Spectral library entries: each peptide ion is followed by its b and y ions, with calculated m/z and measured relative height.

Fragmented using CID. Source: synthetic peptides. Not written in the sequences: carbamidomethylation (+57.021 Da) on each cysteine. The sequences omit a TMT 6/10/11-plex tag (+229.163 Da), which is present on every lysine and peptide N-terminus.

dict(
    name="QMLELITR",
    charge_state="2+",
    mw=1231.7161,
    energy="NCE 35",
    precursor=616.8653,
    m_z=np.array([1058.612,957.564,875.502,844.480,744.461,731.396,631.377,602.353,502.335,489.269,389.251,372.734,358.229,276.167,175.119]),
    ab=np.array([13.0,27.0,32.0,48.0,15.0,69.0,7.0,23.0,100.0,21.0,3.0,2.0,22.0,3.0,2.0]),
    ann=["b7","b6","y7","b5","y6","b4","y5","b3","y4","b2","y3","y6(2+)","b1","y2","y1"]
)

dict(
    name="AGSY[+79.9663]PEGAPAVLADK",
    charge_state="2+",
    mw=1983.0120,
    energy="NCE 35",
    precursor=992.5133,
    m_z=np.array([1683.819,1626.798,1608.751,1539.766,1493.724,1422.687,1309.603,1296.736,1210.534,1199.683,1139.497,1070.641,1042.444,1013.619,971.407,942.582,914.386,845.529,842.413,785.343,774.492,688.290,675.424,648.872,562.340,491.303,445.261,376.276,358.229,301.207]),
    ab=np.array([11.0,8.0,48.0,4.0,10.0,16.0,23.0,61.0,14.0,2.0,2.0,36.0,65.0,11.0,15.0,100.0,41.0,4.0,2.0,2.0,16.0,20.0,28.0,3.0,23.0,14.0,9.0,59.0,10.0,6.0]),
    ann=["y14","y13","b14","y12","b13","b12","b11","y11","b10","y10","b9","y9","b8","y8","b7","y7","b6","y6","y14(2+)","b5","y5","b4","y4","y11(2+)","y3","y2","b3","y1","b2","b1"]
)

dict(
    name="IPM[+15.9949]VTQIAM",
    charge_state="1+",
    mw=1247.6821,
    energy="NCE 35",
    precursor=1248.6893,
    m_z=np.array([1099.638,1028.601,915.517,906.442,787.459,686.411,587.342,563.286,462.238,440.307]),
    ab=np.array([85.0,100.0,48.0,87.0,11.0,36.0,5.0,2.0,2.0,2.0]),
    ann=["b8","b7","b6","y8","b5","b4","b3","y5","y4","b2"]
)

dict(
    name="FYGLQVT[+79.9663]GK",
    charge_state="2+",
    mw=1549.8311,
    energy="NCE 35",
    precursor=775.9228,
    m_z=np.array([1175.570,1174.607,1011.544,954.522,937.534,838.466,713.380,710.407,614.311,597.323,587.807,540.302,506.276,433.297,377.239,376.276]),
    ab=np.array([6.0,8.0,8.0,3.0,19.0,20.0,13.0,20.0,5.0,9.0,2.0,15.0,1.0,100.0,18.0,7.0]),
    ann=["b8","y8","y7","y6","b6","b5","y4","b4","y3","b3","y8(2+)","b2","y7(2+)","y2","b1","y1"]
)